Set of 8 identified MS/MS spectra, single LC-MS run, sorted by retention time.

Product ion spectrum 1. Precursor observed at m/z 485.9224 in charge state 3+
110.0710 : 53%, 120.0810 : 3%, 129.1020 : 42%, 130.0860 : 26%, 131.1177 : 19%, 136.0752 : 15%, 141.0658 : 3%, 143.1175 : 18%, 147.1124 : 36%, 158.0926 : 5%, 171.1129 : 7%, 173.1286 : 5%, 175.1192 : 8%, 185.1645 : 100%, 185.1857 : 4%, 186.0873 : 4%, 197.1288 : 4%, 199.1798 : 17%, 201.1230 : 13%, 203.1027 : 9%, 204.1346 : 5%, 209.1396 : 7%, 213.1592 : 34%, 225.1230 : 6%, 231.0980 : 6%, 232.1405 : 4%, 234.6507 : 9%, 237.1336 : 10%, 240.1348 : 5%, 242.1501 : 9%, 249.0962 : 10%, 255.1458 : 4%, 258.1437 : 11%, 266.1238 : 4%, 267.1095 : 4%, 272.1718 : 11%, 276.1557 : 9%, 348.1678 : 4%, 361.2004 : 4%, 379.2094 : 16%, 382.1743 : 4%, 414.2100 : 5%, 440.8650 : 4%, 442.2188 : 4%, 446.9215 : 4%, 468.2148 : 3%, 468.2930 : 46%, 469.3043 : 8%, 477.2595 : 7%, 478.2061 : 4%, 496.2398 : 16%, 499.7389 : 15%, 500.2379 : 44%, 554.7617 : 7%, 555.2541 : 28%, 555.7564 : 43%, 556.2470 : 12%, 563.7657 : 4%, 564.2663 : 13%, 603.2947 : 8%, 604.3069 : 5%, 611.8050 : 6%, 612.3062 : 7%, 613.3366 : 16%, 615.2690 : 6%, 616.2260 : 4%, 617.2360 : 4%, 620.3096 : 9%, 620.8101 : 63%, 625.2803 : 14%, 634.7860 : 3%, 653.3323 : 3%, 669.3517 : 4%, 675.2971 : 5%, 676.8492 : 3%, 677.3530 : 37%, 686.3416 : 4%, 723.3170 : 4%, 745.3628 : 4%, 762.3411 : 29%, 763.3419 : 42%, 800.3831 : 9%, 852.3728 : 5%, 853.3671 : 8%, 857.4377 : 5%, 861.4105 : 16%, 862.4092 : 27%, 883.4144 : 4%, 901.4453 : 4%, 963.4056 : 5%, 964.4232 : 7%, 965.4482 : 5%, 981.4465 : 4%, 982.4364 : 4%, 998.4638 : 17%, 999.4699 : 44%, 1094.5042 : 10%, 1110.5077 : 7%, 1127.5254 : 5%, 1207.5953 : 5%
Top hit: TEERLGNTSPVPR
Estimated probability: 0.90
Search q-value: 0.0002 | Protein match: Centrosomal protein of 170 kDa protein B (Cep170b, Q80U49) | Order not shown by the fragments: T1-E2, E3-G6, P10-V11
Peak identities:
y1-NH3	158.0926
y1	175.1192
a2	203.1027
b2	231.0980
y4++	234.6507
y2-NH3	255.1458
y2	272.1718
b8-H2O++	442.2188
y4	468.2930
y11++	613.3366
b6	686.3416
b7	800.3831
b8	901.4453

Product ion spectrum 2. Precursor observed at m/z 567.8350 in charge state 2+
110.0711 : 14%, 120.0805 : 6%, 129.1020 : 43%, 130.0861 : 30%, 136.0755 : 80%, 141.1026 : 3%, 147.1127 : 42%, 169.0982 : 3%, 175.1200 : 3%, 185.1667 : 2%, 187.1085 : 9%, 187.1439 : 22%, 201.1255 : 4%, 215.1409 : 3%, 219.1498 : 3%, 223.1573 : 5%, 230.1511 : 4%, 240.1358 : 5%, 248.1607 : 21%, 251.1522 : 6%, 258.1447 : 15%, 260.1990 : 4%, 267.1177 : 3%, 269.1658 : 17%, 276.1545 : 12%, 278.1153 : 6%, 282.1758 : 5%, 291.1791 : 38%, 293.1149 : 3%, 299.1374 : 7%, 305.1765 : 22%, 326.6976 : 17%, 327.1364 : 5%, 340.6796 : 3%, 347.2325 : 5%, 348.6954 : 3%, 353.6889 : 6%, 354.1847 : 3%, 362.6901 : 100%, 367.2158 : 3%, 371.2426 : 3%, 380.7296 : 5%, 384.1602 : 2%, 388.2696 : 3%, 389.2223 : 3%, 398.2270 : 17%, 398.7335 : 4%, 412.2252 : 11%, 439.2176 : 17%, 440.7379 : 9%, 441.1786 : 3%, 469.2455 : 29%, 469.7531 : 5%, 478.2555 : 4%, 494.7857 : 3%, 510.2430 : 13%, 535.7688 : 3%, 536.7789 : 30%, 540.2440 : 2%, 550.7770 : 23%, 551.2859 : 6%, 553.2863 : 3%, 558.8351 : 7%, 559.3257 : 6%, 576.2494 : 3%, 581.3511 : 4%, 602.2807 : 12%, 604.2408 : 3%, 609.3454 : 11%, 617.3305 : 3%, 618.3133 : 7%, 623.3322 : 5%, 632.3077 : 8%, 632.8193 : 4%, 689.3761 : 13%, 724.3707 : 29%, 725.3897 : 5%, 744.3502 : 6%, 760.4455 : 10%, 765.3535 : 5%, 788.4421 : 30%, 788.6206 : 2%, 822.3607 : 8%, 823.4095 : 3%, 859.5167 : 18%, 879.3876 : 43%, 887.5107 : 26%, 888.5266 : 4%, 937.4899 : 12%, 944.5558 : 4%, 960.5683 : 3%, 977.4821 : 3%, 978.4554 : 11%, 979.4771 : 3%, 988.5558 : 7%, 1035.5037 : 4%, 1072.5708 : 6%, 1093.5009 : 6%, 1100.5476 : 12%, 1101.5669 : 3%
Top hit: QRVFTGVVTK
Estimated probability: 0.90
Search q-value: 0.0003 | Order not shown by the fragments: Q1-G6
Peak identities:
imm. F	120.0805
y1-H2O	129.1020
y1-NH3	130.0861
y1	147.1127
y2-H2O	230.1511
y2	248.1607
y3	347.2325
b9++	494.7857
p-H2O++	558.8351
p-NH3++	559.3257
b6	689.3761
a7	760.4455
b7	788.4421
a8	859.5167
b8	887.5107
a9	960.5683
b9	988.5558
Likely interfering peptide: TIRTHDVGGYYYEK (3+), giving b2 215.1409, y2 276.1545, b3 371.2426, y3 439.2176, y4 602.2807, b5 609.3454, b6 724.3707, y7 879.3876, b9 937.4899, y8 978.4554, b10 1100.5476

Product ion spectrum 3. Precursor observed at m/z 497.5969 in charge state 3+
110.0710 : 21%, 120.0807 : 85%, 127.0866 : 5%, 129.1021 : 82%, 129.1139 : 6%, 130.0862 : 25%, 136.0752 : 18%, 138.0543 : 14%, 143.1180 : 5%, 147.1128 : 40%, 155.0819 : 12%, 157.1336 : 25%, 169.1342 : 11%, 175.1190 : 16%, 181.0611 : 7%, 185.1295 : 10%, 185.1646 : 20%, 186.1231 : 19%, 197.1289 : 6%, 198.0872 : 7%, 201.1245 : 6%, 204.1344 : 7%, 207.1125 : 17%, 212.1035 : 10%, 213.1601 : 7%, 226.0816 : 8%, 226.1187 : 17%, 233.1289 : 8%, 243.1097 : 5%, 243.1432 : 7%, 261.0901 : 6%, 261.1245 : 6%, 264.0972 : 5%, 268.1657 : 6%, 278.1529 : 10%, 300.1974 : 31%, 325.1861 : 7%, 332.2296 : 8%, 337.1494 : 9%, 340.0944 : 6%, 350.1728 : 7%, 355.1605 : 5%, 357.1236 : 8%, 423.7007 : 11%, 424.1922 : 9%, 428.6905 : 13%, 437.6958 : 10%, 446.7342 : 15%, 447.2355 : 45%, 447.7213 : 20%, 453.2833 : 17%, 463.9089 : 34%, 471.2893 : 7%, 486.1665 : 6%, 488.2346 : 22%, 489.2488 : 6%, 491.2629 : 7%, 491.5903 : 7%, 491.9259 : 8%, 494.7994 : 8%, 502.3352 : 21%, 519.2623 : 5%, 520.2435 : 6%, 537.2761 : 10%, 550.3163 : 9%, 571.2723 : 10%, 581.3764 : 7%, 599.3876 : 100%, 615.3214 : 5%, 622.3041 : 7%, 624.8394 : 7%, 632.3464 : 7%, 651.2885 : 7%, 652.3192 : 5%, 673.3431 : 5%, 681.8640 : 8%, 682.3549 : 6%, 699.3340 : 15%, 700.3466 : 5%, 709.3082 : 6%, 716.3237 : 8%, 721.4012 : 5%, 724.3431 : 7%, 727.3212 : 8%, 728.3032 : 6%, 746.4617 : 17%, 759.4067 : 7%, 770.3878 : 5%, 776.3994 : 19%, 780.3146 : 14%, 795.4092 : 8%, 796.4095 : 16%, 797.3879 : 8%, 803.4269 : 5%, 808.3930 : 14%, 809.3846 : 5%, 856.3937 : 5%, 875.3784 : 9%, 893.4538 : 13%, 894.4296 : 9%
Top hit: QNMENKFPGLGKK
Estimated probability: 0.99
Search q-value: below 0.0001 | Protein match: Inositol polyphosphate 1-phosphatase (Inpp1, P49442) | Order not shown by the fragments: M3-E4, N5-K6, G9-L10, G11-K12
Peak identities:
imm. F	120.0807
y1-H2O	129.1021
y1-NH3	130.0862
y1	147.1128
b2-NH3	226.0816
b2	243.1097
int PGL	268.1657
y6++	300.1974
int PGLG	325.1861
y3	332.2296
b3-NH3	357.1236
b7-H2O++	437.6958
int PGLGK	453.2833
b4-NH3	486.1665
p-H2O+++	491.5903
p-NH3+++	491.9259
y9++	494.7994
y5	502.3352
y10-H2O++	550.3163
b10-H2O++	571.2723
y6	599.3876
y11++	624.8394
y12++	681.8640
b6-H2O	727.3212
b6-NH3	728.3032
y7	746.4617
b7-NH3	875.3784

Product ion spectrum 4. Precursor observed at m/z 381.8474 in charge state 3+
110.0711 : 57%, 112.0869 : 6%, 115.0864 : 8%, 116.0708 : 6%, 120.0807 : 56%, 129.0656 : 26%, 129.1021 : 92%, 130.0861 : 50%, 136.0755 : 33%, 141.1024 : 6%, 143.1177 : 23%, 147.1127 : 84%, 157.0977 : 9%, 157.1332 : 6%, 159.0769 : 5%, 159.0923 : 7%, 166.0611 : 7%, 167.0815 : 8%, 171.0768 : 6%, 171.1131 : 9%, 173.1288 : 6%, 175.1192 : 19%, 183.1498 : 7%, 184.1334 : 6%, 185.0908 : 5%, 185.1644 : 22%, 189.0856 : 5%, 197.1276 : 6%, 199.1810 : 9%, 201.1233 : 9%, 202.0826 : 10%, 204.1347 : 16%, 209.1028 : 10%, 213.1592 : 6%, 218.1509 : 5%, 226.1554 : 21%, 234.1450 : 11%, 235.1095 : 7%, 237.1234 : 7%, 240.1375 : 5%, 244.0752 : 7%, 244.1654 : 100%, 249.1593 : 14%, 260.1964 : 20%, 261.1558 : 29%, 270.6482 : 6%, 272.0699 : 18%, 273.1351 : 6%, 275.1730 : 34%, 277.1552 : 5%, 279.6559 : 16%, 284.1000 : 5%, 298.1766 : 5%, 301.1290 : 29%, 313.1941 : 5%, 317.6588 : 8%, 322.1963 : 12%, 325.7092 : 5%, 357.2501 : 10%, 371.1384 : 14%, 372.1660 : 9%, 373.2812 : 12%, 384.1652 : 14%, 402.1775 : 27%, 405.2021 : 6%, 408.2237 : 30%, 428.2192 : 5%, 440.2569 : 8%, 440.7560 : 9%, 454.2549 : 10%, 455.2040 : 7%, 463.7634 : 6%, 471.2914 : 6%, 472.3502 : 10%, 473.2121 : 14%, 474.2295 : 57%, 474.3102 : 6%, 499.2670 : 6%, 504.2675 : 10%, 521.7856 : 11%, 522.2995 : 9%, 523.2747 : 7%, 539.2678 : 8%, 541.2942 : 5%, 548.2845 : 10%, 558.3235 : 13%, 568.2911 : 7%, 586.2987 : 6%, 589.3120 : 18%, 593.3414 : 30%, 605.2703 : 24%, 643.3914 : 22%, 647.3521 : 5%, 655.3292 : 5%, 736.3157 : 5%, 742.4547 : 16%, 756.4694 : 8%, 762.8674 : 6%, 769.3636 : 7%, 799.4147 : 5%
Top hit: RTTDMMFGGK
Estimated probability: 0.99
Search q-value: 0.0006 | Order not shown by the fragments: R1-D4
Peak identities:
imm. R-NH3	112.0869
imm. F	120.0807
y1-H2O	129.1021
y1-NH3	130.0861
y1	147.1127
y2	204.1347
y3	261.1558
y7-H2O++	384.1652
y4	408.2237
b4	474.2295
y5	539.2678
b5	605.2703
b6	736.3157

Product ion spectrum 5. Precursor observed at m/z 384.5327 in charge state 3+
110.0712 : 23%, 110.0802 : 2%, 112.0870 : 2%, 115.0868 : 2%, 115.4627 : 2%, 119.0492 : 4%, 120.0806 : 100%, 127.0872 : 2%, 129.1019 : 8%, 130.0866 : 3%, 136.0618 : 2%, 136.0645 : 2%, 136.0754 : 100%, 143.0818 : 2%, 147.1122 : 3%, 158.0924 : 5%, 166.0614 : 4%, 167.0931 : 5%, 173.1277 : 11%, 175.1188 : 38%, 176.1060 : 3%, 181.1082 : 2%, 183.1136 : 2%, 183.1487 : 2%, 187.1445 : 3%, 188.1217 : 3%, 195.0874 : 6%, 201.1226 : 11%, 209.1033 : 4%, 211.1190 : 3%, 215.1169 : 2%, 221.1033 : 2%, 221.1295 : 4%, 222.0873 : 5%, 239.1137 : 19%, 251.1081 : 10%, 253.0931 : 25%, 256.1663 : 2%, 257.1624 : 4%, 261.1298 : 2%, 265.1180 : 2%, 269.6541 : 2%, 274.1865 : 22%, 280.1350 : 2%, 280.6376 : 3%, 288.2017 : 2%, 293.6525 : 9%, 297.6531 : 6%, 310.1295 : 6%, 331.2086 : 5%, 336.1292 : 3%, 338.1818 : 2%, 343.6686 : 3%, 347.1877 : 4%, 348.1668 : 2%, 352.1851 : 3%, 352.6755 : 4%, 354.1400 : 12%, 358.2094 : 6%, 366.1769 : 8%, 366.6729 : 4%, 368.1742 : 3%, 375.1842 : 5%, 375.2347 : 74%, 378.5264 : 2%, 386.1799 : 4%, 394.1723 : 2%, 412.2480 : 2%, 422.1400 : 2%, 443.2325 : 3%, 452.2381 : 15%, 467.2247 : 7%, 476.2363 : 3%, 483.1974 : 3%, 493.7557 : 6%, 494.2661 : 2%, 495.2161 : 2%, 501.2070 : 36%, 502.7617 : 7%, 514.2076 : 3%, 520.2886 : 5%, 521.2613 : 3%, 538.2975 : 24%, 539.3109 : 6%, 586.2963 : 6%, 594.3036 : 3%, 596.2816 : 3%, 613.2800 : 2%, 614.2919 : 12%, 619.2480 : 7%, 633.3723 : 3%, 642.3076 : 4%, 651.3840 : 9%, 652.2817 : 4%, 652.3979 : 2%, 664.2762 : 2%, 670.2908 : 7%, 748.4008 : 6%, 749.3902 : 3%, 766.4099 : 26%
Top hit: FTHDLYTVR
Estimated probability: 0.99
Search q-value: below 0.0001 | Protein match: Protocadherin Fat 2 (Fat2, Q5F226) | Order not shown by the fragments: none
Peak identities:
imm. H	110.0712
imm. R-NH3	112.0870
imm. F	120.0806
imm. Y	136.0754
y1-NH3	158.0924
int TV-CO	173.1277
y1	175.1188
int TV-H2O	183.1136
y3++	188.1217
int TV	201.1226
int TH-CO	211.1190
int TH-H2O	221.1033
a2	221.1295
int TH	239.1137
b4++	251.1081
int HD	253.0931
y2-NH3	257.1624
int YT	265.1180
y4++	269.6541
y2	274.1865
int THD-H2O	336.1292
int THD	354.1400
y3-NH3	358.2094
int HDL	366.1769
b3-H2O	368.1742
y3	375.2347
p-H2O+++	378.5264
b3	386.1799
y7-H2O++	443.2325
y7++	452.2381
int THDL	467.2247
b4-H2O	483.1974
y8-H2O++	493.7557
b4	501.2070
y8++	502.7617
y4-H2O	520.2886
y4	538.2975
a5	586.2963
b5-H2O	596.2816
b5	614.2919
y5-H2O	633.3723
y5	651.3840
y6-H2O	748.4008
y6-NH3	749.3902
y6	766.4099

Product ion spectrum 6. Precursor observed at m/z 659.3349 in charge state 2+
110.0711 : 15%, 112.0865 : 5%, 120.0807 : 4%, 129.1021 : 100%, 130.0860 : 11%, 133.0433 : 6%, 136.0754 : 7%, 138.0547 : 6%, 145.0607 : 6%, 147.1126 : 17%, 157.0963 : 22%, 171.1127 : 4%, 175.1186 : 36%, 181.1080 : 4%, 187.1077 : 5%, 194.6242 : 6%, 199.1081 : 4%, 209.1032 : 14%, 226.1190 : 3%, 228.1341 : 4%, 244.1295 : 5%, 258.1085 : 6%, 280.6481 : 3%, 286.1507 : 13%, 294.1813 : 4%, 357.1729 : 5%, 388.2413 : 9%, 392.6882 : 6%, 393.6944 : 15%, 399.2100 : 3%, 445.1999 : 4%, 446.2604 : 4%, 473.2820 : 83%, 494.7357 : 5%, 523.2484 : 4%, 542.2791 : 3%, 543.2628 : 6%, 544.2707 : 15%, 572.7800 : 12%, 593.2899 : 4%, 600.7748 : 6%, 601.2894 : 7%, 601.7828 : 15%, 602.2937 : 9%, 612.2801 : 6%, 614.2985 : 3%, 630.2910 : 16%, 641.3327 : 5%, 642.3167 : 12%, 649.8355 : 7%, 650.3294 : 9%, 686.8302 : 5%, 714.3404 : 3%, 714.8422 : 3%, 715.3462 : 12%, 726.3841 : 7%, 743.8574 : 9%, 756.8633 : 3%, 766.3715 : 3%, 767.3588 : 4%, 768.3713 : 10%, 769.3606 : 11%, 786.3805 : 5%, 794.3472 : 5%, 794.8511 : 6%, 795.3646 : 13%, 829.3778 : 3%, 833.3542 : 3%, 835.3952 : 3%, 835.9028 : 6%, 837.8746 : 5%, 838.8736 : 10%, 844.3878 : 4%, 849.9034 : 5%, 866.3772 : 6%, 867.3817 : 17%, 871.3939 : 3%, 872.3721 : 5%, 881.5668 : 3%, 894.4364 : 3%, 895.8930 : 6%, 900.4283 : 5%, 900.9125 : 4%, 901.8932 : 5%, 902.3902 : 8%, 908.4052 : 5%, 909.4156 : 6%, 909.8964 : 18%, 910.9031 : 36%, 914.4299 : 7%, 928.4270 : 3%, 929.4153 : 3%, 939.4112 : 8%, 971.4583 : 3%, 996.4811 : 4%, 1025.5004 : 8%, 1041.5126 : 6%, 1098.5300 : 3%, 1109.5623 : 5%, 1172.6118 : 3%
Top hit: HAIC[+57.0215]EIAVNYK
Estimated probability: 0.90
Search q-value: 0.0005 | Protein match: Spectrin beta chain (Sptb, Q3UGX2) | Order not shown by the fragments: H1-A2, C4-Y10
Peak identities:
imm. H	110.0711
y1-H2O	129.1021
y1-NH3	130.0860
imm. C(cam)	133.0433
imm. Y	136.0754
y1	147.1126
a2	181.1080
b2	209.1032
p-H2O++	650.3294
y8	996.4811
y9	1109.5623

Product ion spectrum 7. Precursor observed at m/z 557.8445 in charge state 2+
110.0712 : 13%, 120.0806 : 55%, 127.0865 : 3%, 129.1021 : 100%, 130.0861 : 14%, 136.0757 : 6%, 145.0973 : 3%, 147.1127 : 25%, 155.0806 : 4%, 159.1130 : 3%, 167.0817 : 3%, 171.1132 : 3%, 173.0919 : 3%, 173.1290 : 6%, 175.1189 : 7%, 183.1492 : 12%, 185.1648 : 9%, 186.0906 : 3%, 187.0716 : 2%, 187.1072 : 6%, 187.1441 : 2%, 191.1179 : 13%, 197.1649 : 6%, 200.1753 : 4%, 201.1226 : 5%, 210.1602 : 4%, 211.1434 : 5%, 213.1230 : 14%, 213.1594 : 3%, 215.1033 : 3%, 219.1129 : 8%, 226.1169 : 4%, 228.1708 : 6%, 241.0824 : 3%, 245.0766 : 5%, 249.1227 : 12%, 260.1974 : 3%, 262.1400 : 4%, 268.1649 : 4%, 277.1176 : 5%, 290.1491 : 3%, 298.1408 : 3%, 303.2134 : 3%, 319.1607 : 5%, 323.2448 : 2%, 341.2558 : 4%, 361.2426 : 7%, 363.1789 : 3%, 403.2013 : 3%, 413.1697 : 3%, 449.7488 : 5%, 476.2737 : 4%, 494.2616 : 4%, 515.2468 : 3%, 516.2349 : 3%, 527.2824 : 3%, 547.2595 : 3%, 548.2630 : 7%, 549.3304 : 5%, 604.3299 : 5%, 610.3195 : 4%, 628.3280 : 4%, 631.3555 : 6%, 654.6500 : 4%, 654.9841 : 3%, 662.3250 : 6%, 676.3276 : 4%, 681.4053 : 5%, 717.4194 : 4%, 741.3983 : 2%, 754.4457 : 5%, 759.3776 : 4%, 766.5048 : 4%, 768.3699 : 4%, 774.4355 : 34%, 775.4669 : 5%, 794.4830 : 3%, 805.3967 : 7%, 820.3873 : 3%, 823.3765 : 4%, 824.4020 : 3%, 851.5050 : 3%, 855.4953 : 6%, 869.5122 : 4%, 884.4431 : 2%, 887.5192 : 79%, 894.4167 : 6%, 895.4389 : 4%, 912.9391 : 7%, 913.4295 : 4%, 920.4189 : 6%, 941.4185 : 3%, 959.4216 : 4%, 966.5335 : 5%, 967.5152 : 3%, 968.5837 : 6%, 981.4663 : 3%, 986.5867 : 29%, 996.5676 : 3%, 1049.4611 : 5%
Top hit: KVLGLQDTIK
Estimated probability: 0.99
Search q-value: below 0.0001 | Protein match: Paralemmin-1 (Palm, Q9Z0P4) | Order not shown by the fragments: none
Peak identities:
y1-H2O	129.1021
y1-NH3	130.0861
y1	147.1127
a2	200.1753
b2-H2O	210.1602
b2-NH3	211.1434
b2	228.1708
y2	260.1974
b3-H2O	323.2448
b3	341.2558
y3	361.2426
y4	476.2737
p-NH3++	549.3304
y5	604.3299
y6	717.4194
b7	754.4457
y7	774.4355
b8	855.4953
y8-H2O	869.5122
y8	887.5192
b9	968.5837
y9	986.5867

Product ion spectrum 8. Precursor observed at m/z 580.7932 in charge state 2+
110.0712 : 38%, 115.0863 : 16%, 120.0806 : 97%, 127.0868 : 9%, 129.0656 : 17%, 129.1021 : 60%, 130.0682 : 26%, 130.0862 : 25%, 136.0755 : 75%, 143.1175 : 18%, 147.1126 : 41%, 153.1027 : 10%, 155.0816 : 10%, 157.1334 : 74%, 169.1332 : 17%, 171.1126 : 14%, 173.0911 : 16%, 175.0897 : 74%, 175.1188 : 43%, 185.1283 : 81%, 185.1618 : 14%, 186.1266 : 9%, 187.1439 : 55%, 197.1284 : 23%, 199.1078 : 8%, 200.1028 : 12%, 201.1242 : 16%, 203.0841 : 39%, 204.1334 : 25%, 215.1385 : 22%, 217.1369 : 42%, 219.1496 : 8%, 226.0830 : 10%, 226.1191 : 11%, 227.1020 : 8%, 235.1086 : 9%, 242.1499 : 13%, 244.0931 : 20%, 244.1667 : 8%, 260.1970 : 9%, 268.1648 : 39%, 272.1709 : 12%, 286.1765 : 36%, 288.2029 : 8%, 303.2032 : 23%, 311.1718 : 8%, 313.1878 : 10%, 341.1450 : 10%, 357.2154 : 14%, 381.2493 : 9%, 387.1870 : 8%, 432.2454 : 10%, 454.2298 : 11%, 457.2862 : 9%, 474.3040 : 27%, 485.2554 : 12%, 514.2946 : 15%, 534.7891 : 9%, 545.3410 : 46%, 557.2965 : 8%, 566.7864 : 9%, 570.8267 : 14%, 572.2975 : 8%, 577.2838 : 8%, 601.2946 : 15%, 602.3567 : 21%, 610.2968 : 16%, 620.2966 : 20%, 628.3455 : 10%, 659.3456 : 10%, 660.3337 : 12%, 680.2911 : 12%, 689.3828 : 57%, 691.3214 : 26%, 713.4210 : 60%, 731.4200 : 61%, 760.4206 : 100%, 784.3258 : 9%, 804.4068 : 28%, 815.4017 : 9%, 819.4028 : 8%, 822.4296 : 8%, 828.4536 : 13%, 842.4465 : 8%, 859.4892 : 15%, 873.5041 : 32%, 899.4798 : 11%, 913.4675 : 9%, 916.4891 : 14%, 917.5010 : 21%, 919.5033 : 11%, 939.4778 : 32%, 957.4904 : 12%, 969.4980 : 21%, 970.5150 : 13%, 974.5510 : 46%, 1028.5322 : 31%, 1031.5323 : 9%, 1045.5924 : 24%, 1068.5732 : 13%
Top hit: ENIINDLSDK
Estimated probability: 0.90
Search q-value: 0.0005 | Order not shown by the fragments: D6-D9
Peak identities:
y1-H2O	129.1021
y1-NH3	130.0862
y1	147.1126
b2-H2O	226.0830
b2	244.0931
y5	577.2838
y6	691.3214
y7	804.4068
y8-H2O	899.4798
y8	917.5010
y9	1031.5323

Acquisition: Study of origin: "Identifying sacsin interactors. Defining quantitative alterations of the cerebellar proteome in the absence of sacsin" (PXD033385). Species in the dataset: Homo sapiens and Mus musculus. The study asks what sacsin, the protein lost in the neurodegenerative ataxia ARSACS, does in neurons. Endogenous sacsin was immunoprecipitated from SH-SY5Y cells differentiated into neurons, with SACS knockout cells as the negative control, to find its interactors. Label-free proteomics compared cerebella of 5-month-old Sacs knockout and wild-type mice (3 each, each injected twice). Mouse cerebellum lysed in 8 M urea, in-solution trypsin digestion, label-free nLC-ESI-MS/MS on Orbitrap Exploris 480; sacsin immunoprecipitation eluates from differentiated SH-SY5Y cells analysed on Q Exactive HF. Recorded for this sample: strain: C57BL/6; material: cerebellum; genotype: wild type; extract: whole tissue lysate (8 M urea); method: Orbitrap Exploris 480. Digestion enzyme: trypsin. Method used for fragmentation: HCD.